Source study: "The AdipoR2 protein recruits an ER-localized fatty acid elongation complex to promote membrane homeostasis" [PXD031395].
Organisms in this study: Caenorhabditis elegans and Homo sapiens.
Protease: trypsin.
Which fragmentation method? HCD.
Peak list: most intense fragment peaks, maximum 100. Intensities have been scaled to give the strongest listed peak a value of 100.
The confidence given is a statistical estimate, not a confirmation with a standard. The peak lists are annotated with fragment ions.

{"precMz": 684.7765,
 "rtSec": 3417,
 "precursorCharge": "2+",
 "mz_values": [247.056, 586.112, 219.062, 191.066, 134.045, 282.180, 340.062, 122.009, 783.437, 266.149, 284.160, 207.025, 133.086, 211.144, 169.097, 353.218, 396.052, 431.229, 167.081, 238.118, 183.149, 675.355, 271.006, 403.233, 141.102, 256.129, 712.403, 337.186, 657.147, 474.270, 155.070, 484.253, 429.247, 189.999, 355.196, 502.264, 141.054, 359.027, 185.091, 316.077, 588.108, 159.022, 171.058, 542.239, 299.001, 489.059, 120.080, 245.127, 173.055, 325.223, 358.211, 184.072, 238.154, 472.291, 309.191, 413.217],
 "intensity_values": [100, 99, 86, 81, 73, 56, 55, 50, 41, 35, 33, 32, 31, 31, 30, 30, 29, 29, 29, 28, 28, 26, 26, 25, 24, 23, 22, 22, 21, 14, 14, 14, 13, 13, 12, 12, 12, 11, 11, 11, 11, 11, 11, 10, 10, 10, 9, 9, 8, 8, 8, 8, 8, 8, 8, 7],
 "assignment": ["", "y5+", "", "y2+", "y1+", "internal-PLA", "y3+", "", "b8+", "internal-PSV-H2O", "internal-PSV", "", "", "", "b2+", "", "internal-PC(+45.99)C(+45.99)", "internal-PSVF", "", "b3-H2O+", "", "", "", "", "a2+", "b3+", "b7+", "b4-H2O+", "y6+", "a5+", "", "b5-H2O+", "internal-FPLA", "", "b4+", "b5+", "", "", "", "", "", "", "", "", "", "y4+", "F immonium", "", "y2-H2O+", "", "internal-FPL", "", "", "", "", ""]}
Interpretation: APSVFPLAPC(+45.99)C(+45.99)GD, 0.99
Formula: C58H89N13O17S4; Calculated monoisotopic mass: 1367.5382 Da; Share of listed intensity explained: 54%; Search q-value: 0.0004